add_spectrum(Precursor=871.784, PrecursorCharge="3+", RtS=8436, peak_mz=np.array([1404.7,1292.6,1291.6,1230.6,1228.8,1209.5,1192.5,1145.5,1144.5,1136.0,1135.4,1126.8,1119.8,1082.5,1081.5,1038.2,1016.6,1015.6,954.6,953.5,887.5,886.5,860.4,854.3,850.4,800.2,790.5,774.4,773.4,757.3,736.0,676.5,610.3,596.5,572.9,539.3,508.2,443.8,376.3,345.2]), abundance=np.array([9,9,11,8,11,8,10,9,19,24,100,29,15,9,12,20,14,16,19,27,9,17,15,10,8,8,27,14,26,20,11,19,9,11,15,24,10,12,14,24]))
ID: [TMT6plex]-DPPAYIEEFLQQYNHYK[TMT6plex], confident, 99%
Chemical formula: C117[13C]8H179N25[15N]2O34 | Monoisotopic mass: 2612.3317 Da | Cleavages seen: 13 of 16 | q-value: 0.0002 | Protein match: Protein SDA1 homolog (SDAD1, Q9NVU7) | Protein's organism: Homo sapiens | Observed mass: 2612.330 Da | Order not fixed by the main ion series: P2-A4, H15-Y16
Fragment annotation: b1 at 345.2; y1 at 376.3; y2 or b3 at 539.3; b8^2+ at 572.9; b4 at 610.3; y3 at 676.5; y16^3+ at 757.3; b5 at 773.4; b5 13C at 774.4; y4 at 790.5; y10^2+ at 800.2; b6 at 886.5; b6 13C at 887.5; y5 at 953.5; y5 13C at 954.6; b7 at 1015.6; y14^2+ or b15^2+ at 1038.2; y6 at 1081.5; y6 13C at 1082.5; b16^2+ at 1119.8; y16^2+ at 1135.4; b8 at 1144.5; b8 13C at 1145.5; y7 at 1209.5; b9 at 1291.6; b9 13C at 1292.6; b10 at 1404.7

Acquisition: Derived from Homo sapiens. Sample details: fraction: 17. Protein cleavage by trypsin. Instrument and fragmentation method: Orbitrap Fusion Lumos, CID. Fragment tolerance: 0.5 m/z.